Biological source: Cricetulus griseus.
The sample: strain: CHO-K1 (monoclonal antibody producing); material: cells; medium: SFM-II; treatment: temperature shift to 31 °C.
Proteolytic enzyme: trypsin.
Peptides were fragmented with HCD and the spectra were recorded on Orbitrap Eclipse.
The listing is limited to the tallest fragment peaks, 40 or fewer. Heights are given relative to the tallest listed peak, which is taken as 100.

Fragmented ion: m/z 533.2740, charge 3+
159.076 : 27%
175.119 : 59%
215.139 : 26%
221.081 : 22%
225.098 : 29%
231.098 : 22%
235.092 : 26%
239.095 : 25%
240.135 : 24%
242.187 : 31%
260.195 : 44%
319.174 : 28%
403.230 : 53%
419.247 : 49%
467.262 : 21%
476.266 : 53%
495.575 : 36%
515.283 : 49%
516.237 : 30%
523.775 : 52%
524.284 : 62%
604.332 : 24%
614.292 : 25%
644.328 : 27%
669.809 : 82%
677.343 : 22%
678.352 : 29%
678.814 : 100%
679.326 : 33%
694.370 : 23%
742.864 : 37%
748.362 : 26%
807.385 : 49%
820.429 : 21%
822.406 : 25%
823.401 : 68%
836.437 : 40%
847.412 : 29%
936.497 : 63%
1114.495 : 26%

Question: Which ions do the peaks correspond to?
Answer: {"y11²⁺": 678.814, "b11²⁺": 669.809, "y2": 260.195, "y12²⁺": 742.864, "y12³⁺": 495.575, "b2": 242.187, "y9": 1114.495, "y10²⁺": 614.292, "y5": 604.332}

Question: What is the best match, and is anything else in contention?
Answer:
1. LKELDEEHSQELK [high, 99%]